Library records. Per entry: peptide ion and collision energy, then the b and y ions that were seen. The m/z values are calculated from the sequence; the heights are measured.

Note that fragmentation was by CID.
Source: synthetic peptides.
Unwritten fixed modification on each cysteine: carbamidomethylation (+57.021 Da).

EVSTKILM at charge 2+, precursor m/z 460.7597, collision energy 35
picco 150.058: 95 <y1>
picco 229.118: 21 <b2>
picco 263.142: 100 <y2>
picco 303.188: 5 <y5^2>
picco 329.692: 3 <b6^2>
picco 346.704: 44 <y6^2>
picco 376.226: 13 <y3>
picco 386.234: 8 <b7^2>
picco 396.238: 5 <y7^2>
picco 417.198: 15 <b4>
picco 504.321: 28 <y4>
picco 605.369: 13 <y5>
picco 658.377: 10 <b6>
picco 692.401: 74 <y6>
picco 771.461: 28 <b7>

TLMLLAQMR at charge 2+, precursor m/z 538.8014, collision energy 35
picco 175.119: 4 <y1>
picco 215.139: 27 <b2>
picco 306.159: 22 <y2>
picco 346.180: 26 <b3>
picco 431.736: 53 <y7^2>
picco 434.218: 39 <y3>
picco 459.264: 34 <b4>
picco 488.278: 6 <y8^2>
picco 505.255: 98 <y4>
picco 572.348: 45 <b5>
picco 618.339: 75 <y5>
picco 643.385: 26 <b6>
picco 731.423: 59 <y6>
picco 771.443: 16 <b7>
picco 862.464: 100 <y7>
picco 902.484: 12 <b8>

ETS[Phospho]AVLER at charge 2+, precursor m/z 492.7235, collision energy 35
picco 175.119: 7 <y1>
picco 304.162: 38 <y2>
picco 377.678: 1 <y6^2>
picco 398.096: 1 <b3>
picco 417.246: 100 <y3>
picco 428.202: 1 <y7^2>
picco 469.133: 1 <b4>
picco 516.314: 46 <y4>
picco 568.201: 3 <b5>
picco 587.351: 6 <y5>
picco 754.349: 6 <y6>

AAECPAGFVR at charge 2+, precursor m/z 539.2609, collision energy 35
picco 175.119: 3 <y1>
picco 272.124: 11 <b3>
picco 274.187: 11 <y2>
picco 275.161: 2 <y5^2>
picco 323.687: 15 <y6^2>
picco 403.703: 26 <y7^2>
picco 421.256: 5 <y3>
picco 432.155: 29 <b4>
picco 468.224: 47 <y8^2>
picco 478.277: 16 <y4>
picco 503.742: 7 <y9^2>
picco 529.208: 2 <b5>
picco 549.314: 5 <y5>
picco 600.245: 6 <b6>
picco 646.367: 100 <y6>
picco 657.266: 7 <b7>
picco 804.334: 7 <b8>
picco 806.398: 31 <y7>
picco 903.403: 5 <b9>
picco 935.440: 7 <y8>

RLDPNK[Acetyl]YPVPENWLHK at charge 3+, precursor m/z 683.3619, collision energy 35
picco 241.640: 1 <b4^2>
picco 270.192: 2 <b2>
picco 284.172: 2 <y2>
picco 383.714: 35 <b6^2>
picco 385.219: 13 <b3>
picco 397.256: 1 <y3>
picco 462.240: 29 <y7^2>
picco 465.246: 29 <b7^2>
picco 482.272: 5 <b4>
picco 511.775: 4 <y8^2>
picco 513.772: 31 <b8^2>
picco 560.301: 22 <y9^2>
picco 563.306: 24 <b9^2>
picco 583.335: 7 <y4>
picco 596.315: 9 <b5>
picco 611.833: 2 <b10^2>
picco 641.833: 3 <y10^2>
picco 697.378: 4 <y5>
picco 726.885: 1 <y11^2>
picco 733.375: 1 <b12^2>
picco 766.421: 43 <b6>
picco 826.421: 4 <y6>
picco 832.433: 15 <y13^2>
picco 882.957: 4 <b14^2>
picco 923.473: 100 <y7>
picco 929.484: 58 <b7>
picco 951.487: 18 <b15^2>
picco 1022.542: 8 <y8>
picco 1119.595: 55 <y9>
picco 1125.605: 21 <b9>
picco 1222.658: 1 <b10>
picco 1282.658: 4 <y10>